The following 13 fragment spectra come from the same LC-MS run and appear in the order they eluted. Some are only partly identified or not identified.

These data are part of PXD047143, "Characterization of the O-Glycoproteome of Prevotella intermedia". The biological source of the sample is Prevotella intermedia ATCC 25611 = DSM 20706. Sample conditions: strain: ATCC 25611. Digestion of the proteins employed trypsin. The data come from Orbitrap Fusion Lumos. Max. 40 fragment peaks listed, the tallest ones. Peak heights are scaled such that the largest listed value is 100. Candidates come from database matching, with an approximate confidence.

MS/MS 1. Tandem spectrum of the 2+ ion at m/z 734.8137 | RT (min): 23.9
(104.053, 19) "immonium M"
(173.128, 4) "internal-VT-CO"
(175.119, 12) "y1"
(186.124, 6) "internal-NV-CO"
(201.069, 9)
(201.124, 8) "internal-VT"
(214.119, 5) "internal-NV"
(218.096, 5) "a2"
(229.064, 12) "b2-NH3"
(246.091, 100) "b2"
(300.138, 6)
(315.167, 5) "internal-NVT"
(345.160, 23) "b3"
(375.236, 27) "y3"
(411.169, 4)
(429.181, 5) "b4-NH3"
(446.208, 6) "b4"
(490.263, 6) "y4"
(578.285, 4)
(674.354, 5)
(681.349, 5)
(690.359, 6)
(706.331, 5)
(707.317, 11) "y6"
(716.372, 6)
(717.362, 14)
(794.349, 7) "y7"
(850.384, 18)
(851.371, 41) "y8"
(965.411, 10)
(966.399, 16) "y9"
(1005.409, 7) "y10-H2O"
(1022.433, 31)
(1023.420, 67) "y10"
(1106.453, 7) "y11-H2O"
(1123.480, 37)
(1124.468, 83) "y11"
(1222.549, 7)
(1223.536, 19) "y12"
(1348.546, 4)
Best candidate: MNVTGDGSGC(+57.02)N(+0.98)TVR
Confidence: almost certain
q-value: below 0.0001
Neutral mass: 1467.613 Da

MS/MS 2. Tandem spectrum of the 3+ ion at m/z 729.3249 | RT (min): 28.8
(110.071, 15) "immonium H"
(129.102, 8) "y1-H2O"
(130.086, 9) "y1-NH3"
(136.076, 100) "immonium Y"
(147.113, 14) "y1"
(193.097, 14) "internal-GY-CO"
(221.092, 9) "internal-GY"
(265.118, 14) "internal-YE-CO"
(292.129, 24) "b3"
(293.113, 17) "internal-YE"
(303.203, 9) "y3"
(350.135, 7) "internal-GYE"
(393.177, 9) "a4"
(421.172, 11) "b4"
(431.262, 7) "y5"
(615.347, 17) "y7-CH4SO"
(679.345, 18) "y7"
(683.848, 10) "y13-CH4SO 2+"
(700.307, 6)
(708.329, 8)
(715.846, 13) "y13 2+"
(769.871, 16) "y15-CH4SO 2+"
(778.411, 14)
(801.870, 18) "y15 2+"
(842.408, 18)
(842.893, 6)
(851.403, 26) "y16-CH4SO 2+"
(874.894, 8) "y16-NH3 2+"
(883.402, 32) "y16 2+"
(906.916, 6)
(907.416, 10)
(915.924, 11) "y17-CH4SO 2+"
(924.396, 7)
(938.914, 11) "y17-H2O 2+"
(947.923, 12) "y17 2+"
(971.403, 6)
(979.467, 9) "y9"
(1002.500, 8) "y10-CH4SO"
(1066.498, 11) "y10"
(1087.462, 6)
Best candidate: AGYEYGDHNLSH(+15.99)FTM(+15.99)GAGVK
Confidence: less likely
Neutral mass: 2184.953 Da

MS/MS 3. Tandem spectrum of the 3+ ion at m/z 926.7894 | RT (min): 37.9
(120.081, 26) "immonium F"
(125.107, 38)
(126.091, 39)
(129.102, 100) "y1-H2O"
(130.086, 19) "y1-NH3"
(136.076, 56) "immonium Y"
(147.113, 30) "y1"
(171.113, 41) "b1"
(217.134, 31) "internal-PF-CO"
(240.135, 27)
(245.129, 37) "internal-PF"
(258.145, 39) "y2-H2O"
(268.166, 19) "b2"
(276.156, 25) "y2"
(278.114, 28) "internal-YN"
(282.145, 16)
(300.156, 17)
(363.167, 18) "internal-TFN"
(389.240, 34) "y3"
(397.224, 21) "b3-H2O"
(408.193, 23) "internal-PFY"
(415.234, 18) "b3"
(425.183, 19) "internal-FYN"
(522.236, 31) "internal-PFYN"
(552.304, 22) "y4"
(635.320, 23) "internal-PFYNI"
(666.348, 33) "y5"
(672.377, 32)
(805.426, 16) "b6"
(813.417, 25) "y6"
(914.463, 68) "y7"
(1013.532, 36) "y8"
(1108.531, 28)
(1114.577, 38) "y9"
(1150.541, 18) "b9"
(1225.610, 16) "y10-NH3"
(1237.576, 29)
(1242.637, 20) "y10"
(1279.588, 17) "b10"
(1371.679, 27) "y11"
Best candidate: (+42.01)-KPFYNITEDEKEQTVTFNYLEK
Confidence: highly likely
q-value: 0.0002
Neutral mass: 2777.346 Da

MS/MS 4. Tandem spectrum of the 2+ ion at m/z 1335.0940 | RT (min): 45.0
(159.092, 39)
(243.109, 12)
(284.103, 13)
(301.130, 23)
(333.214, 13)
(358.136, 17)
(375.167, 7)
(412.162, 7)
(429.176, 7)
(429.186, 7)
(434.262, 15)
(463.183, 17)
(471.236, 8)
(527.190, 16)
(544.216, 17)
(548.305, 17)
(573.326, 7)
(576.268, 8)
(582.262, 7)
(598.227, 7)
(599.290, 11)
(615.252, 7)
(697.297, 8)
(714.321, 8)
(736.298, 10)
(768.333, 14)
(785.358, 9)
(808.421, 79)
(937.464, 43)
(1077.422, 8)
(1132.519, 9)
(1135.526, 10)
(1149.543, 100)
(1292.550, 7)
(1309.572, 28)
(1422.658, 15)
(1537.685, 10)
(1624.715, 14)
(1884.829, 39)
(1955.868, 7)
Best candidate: no reliable match
Neutral mass: 2668.173 Da

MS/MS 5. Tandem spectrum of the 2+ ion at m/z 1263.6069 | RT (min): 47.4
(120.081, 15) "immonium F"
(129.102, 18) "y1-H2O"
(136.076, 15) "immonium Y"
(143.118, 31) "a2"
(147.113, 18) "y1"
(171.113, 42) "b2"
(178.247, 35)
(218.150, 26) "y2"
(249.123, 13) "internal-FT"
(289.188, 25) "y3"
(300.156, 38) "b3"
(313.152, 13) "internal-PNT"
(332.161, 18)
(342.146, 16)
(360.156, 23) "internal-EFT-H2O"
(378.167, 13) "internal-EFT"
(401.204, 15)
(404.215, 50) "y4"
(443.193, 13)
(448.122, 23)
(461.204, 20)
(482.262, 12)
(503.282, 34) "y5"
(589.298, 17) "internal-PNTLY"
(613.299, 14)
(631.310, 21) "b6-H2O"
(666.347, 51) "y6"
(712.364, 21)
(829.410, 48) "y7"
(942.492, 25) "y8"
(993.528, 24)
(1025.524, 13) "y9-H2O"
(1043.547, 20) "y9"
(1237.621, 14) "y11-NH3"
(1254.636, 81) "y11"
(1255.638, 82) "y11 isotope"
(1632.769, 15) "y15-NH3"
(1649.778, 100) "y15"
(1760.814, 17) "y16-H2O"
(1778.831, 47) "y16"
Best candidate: GIEFTTVEPN(-17.03)SNPNTLYYVDAAK
Confidence: less likely
Not ruled out: GIEFTTVEPNSN(-17.03)PNTLYYVDAAK [less likely]
Same sequence; the site is what is uncertain.
Neutral mass: 2525.199 Da

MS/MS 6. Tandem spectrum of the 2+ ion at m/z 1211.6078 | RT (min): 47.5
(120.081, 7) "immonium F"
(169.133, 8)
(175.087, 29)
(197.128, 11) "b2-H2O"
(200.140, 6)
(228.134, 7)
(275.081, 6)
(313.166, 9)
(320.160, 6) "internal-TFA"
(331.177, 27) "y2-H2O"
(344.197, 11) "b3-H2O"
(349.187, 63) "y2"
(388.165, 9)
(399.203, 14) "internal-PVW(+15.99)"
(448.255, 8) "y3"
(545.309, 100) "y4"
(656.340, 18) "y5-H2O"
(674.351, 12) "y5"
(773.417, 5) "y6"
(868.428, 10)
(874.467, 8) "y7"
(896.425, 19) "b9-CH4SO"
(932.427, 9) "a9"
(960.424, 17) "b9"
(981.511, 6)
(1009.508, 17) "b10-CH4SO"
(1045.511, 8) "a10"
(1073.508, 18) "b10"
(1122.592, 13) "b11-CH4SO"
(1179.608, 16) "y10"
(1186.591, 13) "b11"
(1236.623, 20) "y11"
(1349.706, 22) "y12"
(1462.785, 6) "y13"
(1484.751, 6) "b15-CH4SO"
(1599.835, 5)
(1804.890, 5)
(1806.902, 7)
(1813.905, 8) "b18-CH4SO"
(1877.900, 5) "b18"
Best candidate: ITFAADGM(+15.99)HIIGSAFTVEPVW(+15.99)K
Confidence: more likely than not
Neutral mass: 2421.201 Da

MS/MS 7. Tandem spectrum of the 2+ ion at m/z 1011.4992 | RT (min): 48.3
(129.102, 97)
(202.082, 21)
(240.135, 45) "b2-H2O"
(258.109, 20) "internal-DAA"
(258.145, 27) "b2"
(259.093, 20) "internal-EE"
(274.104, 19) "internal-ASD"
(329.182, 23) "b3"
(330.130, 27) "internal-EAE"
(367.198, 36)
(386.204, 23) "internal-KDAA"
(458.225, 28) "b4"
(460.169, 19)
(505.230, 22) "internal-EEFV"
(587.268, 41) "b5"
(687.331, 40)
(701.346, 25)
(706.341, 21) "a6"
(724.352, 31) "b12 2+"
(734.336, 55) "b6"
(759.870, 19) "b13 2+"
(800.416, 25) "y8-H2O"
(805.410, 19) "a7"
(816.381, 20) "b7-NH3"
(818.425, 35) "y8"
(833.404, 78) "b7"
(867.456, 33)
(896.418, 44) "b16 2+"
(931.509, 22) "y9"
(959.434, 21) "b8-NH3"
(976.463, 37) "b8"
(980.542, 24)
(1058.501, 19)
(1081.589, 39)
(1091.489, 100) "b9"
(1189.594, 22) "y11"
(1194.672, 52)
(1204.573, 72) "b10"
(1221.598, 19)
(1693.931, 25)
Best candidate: KEAEEFVE(+14.02)DIKDAASDVL
Confidence: highly likely
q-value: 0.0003
Neutral mass: 2020.984 Da

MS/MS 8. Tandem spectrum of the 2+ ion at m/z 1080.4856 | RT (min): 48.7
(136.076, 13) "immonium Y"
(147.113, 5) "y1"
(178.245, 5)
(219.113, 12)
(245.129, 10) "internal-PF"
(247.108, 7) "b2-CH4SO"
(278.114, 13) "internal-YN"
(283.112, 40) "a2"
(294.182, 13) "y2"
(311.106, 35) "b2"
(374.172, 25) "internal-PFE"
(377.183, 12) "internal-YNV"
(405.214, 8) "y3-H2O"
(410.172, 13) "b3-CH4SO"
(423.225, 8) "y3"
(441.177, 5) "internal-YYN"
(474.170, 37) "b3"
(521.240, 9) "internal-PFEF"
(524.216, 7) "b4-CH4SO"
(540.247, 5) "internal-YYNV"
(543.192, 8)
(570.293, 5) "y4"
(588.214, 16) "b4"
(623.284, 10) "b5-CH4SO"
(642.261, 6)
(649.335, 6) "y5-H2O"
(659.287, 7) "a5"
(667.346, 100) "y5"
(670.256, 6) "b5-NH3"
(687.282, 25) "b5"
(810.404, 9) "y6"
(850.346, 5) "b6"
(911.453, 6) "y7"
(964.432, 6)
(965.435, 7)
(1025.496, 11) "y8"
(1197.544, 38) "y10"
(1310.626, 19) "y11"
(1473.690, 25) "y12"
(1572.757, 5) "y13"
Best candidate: M(+15.99)YYNVYIGDNTE(+14.02)PFEFK
Confidence: highly likely
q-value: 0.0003
Neutral mass: 2158.957 Da

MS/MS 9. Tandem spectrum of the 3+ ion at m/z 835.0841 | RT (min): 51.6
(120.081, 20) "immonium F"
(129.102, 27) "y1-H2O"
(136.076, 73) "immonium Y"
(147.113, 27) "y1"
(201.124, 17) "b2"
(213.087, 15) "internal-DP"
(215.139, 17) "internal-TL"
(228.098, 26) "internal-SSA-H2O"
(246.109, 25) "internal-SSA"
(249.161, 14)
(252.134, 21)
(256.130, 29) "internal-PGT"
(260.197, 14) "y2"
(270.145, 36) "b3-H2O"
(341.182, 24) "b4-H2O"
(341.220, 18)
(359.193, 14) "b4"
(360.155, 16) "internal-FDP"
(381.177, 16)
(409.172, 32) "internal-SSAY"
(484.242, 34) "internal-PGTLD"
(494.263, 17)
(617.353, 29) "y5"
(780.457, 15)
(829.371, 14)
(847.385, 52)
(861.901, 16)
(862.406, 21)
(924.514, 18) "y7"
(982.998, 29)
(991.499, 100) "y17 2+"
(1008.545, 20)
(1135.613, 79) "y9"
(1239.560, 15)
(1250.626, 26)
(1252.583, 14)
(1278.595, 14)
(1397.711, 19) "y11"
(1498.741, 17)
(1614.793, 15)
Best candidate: ISSAYPGTLDTFDPNH(+57.02)ILDEIK
Confidence: more likely than not
Neutral mass: 2502.230 Da

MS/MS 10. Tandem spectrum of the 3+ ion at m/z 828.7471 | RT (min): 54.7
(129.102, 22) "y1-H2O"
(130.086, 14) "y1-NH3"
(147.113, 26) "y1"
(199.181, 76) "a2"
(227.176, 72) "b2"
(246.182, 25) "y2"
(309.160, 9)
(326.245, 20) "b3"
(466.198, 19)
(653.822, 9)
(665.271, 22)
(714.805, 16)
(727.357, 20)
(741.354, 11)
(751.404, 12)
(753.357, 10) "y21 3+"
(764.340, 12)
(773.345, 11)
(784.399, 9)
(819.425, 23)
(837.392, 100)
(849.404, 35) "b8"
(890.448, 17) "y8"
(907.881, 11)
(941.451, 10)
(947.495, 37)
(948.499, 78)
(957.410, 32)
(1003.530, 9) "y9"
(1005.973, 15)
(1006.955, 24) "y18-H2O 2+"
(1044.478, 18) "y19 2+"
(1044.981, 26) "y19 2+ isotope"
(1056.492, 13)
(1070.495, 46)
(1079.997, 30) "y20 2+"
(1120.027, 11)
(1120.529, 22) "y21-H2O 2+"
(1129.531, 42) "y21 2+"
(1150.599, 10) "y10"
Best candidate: IIVAGLEDPGPAYFIASEEEVVK and a calcium ion in place of two protons (+37.947 Da), position not fixed by the fragments
Confidence: about even
Neutral mass: 2483.219 Da

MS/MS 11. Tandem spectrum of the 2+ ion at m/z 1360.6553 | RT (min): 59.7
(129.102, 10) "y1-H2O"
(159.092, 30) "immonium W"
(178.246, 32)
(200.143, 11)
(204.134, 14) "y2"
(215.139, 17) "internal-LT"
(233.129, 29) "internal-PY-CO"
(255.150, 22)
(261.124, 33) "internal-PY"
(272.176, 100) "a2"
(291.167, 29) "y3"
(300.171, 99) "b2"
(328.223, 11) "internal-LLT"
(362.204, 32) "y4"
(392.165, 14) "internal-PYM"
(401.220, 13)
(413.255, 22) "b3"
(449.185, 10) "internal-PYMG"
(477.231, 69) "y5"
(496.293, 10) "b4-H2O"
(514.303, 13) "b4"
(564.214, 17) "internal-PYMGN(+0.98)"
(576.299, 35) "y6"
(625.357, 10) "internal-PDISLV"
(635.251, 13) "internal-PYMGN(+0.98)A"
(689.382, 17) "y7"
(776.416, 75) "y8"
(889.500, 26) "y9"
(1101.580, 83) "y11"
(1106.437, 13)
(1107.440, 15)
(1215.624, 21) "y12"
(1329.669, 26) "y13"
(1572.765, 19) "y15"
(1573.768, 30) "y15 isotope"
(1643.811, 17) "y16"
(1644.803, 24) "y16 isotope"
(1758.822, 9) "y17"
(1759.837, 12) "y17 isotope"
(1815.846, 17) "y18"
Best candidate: WLLTPYMGN(+0.98)AGWNNPDISLVDASGK
Confidence: highly likely
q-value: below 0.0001
Neutral mass: 2719.296 Da

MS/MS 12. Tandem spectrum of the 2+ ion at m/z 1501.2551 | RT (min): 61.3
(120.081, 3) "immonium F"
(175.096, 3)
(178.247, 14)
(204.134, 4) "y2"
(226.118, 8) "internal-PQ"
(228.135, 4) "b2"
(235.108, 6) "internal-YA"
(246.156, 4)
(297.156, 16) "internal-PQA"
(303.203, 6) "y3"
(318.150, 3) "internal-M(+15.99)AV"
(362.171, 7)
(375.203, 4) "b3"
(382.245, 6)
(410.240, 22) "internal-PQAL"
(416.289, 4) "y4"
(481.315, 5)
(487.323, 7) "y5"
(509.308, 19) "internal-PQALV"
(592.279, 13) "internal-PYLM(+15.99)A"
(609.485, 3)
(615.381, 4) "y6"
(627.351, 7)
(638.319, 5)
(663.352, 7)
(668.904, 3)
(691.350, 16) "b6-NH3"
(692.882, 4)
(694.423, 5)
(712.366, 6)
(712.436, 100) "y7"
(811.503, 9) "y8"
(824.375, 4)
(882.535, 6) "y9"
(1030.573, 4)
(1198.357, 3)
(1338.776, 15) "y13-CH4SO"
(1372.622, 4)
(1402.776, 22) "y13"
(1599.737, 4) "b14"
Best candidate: LNFVYADETFN(+0.98)GNIPYLM(+15.99)AVPQALVGK
Confidence: less likely
Not ruled out: LN(+0.98)FVYADETFNGNIPYLM(+15.99)AVPQALVGK [less likely]
Same sequence; the site is what is uncertain.
Neutral mass: 3000.496 Da

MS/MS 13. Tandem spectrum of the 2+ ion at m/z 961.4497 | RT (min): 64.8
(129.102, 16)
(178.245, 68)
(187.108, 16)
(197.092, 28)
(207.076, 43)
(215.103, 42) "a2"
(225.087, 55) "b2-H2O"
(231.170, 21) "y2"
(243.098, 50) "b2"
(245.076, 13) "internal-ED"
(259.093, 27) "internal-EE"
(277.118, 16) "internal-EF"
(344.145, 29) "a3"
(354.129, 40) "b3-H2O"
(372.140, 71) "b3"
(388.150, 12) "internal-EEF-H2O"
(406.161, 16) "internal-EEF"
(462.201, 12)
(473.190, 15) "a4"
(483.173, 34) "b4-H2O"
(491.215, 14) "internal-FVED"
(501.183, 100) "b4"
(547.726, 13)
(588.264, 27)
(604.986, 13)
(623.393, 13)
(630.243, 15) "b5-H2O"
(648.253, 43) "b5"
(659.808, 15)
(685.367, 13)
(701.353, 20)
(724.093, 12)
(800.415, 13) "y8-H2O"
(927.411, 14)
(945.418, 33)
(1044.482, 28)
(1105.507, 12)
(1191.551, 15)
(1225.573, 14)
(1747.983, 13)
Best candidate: (+42.01)-EAEEFVEDIKDAASDVL
Confidence: about even
Neutral mass: 1920.885 Da